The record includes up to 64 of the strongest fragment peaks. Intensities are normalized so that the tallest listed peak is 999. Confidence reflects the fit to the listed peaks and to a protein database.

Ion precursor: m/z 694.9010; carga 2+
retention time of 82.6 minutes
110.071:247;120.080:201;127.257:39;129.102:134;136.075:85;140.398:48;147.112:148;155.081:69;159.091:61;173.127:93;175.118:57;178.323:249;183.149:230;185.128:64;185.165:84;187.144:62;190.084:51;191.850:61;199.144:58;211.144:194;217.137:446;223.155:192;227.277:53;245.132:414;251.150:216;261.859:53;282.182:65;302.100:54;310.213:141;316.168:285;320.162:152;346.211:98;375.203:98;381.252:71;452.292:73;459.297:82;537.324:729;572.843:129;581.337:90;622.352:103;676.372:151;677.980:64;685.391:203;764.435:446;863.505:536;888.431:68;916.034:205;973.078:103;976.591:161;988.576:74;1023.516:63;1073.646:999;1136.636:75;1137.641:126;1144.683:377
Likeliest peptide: MLAPIVAAYLAQK
How sure: secure, 99%
Alternative assignments: nothing close
Modified residues: none; Monoisotopic mass: 1387.7897 Da; Share of listed intensity explained: 65%; Bond coverage: 9 of 12; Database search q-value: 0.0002; Neutral mass: 1387.787 Da
Matched peaks: 1073.65 = y10, 537.32 = y10++, 863.51 = y8, 764.44 = y7, 217.14 = a2, 245.13 = b2, 1144.68 = y11, 316.17 = b3, 183.15 = internal PI-CO, 211.14 = internal PI, 976.59 = y9, 676.37 = y6-NH3, 147.11 = y1, 310.21 = internal PIV, 129.10 = y1-H2O, 572.84 = y11++, 622.35 = y5, 346.21 = y3, 136.08 = imm(Y), 459.30 = y4, 452.29 = internal PIVAA, 381.25 = internal APIV, 282.18 = internal LAP, 185.13 = internal LA

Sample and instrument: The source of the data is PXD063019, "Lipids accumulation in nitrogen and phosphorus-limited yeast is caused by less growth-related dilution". The study's record names Yarrowia lipolytica and Rhodotorula toruloides. Conditions of this sample: strain: IFO0880; material: cells; method: label-free data-dependent acquisition, Orbitrap Fusion Lumos. Proteolytic enzyme: trypsin. MS/MS fragmentation: HCD.